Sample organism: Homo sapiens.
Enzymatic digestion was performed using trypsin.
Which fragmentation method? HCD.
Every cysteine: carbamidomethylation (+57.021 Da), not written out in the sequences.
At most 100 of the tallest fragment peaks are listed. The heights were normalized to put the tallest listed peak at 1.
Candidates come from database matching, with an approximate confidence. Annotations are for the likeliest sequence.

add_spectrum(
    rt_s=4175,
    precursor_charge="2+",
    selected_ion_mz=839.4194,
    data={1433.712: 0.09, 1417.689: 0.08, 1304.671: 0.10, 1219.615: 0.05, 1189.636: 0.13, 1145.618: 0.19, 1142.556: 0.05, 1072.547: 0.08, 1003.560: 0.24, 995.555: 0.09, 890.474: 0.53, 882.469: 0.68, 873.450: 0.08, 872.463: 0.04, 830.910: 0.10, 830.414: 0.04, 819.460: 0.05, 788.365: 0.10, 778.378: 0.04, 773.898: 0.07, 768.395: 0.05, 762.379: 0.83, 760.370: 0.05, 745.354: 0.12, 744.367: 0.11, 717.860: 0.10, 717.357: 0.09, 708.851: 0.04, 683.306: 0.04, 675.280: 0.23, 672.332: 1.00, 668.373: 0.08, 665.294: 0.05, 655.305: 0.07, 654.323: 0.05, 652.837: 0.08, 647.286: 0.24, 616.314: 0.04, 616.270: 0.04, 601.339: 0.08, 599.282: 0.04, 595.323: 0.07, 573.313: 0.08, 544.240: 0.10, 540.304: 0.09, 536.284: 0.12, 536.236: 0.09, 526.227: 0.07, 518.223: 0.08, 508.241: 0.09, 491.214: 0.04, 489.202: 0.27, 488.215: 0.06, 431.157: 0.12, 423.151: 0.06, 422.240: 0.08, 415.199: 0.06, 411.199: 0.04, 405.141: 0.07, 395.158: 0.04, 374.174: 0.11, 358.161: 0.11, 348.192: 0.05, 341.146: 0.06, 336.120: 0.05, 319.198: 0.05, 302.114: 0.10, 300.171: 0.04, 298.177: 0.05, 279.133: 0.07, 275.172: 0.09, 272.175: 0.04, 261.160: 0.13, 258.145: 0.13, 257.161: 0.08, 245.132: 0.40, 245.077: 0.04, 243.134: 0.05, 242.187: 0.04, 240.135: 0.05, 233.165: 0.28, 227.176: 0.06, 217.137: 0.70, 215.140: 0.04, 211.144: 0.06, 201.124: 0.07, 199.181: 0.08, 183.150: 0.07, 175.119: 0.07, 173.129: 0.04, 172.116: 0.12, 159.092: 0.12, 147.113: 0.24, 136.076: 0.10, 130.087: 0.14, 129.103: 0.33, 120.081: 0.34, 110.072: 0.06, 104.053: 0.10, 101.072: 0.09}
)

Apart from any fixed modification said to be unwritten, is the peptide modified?
No modification to report.

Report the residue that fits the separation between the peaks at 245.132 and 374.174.
The separation is 129.042, consistent with glutamate (E) at residue mass 129.043.

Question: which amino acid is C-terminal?
Residue: lysine (K).

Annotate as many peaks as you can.
147.113 = y(1); 275.172 = y(2); 422.240 = y(3); 536.284 = y(4); 762.379 = y(6); 890.474 = y(7); 1003.560 = y(8); 1189.636 = y(9); 595.323 = y(9)²⁺; 1304.671 = y(10); 652.837 = y(10)²⁺; 1433.712 = y(11); 717.357 = y(11)²⁺; 773.898 = y(12)²⁺; 245.132 = b(2); 374.174 = b(3); 489.202 = b(4); 675.280 = b(5); 788.365 = b(6); 1142.556 = b(9); 129.103 = y(1)-H2O; 130.087 = y(1)-NH3; 257.161 = y(2)-H2O; 258.145 = y(2)-NH3; 744.367 = y(6)-H2O; 745.354 = y(6)-NH3; 872.463 = y(7)-H2O; 873.450 = y(7)-NH3; 708.851 = y(11)-NH3²⁺; 217.137 = a(2); 647.286 = a(5); 760.370 = a(6); 830.414 = parent-H2O²⁺; 830.910 = parent-NH3²⁺; 215.140 = int(LE-CO); 242.187 = int(IK); 243.134 = int(LE); 245.077 = int(ED); 272.175 = int(WI-CO); 300.171 = int(WI); 302.114 = int(DW); 341.146 = int(PEN); 358.161 = int(LED); 415.199 = int(DWI); 431.157 = int(EDW); 488.215 = int(PENF); 544.240 = int(LEDW); 616.270 = int(PENFQ); 101.072 = imm. Q; 104.053 = imm. M; 120.081 = imm. F; 159.092 = imm. W; 717.860 = y(11)²⁺ M+1

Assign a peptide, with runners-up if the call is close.
1) MLEDWIKPENFQK (0.99)

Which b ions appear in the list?
b2, b3, b4, b5, b6 and b9.

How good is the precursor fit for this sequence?
m/z calculated: 839.4189. Resulting error: +0.6 ppm.

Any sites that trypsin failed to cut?
Missed sites: 0.

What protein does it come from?
Glutamyl aminopeptidase (ENPEP, Q07075), residues 488 to 500.